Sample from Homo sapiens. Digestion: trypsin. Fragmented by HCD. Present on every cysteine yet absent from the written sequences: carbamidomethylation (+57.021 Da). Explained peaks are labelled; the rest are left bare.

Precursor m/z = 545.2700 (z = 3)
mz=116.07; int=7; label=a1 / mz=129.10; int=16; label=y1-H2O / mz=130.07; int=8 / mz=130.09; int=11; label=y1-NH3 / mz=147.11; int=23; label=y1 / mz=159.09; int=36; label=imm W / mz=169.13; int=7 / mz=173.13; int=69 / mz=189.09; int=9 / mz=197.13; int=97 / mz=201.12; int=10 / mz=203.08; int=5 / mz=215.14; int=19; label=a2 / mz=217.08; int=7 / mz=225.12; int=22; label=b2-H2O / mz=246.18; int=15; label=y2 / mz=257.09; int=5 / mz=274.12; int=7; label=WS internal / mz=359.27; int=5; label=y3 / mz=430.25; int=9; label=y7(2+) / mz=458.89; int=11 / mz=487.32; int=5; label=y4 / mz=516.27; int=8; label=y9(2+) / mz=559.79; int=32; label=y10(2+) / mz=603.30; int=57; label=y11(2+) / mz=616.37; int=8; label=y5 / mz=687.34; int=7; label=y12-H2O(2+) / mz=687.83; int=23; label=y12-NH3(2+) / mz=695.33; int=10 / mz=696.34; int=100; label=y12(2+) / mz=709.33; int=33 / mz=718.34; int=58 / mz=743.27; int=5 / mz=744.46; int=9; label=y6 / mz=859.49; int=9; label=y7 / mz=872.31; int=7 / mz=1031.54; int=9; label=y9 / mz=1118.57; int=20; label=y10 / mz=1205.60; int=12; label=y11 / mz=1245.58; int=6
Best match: [Acetyl]-TVWSSGDDKEQLVK, probable
Modifications: acetylation on the N-terminus | Theoretical neutral mass: 1632.7995 Da | Precursor error: -6.9 ppm | Intensity explained: 57% | Source protein: Kunitz-type protease inhibitor 2 (SPINT2, O43291) | Observed mass: 1632.788 Da | Residues the ladder does not order: T1-V2, G6-D7